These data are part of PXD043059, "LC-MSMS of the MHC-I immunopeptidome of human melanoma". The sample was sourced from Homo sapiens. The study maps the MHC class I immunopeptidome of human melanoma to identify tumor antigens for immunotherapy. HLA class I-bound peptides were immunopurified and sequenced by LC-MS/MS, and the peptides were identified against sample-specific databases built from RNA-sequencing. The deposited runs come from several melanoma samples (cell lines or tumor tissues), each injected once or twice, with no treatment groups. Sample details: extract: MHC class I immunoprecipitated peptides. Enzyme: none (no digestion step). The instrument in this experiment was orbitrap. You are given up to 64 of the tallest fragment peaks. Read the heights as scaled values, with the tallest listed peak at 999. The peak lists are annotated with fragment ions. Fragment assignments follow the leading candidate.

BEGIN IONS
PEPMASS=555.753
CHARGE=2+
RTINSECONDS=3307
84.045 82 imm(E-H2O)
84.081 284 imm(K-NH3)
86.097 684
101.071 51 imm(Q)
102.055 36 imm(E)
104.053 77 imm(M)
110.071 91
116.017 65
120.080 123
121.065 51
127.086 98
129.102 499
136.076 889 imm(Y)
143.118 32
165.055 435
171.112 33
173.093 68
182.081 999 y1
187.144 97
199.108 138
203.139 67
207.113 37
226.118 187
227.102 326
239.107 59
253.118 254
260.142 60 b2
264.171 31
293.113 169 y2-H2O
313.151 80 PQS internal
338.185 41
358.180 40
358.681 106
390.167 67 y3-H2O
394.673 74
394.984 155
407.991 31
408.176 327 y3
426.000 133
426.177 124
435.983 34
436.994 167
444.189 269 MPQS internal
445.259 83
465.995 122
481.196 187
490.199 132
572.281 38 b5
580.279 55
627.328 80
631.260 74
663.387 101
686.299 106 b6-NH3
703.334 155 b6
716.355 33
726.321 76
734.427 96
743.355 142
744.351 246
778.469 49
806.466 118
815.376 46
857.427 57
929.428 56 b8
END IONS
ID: KMPQSMPEY (confidence 0.95)
Calculated mass: 1109.4886 Da
Matched intensity: 39%
Bond coverage: 4 of 8
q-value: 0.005
From protein: Lon protease homolog 2, peroxisomal (LONP2, Q86WA8)
Organism: Homo sapiens
Measured neutral mass: 1109.491 Da
Order not shown by the fragments: K1-M2, P3-S5, P7-E8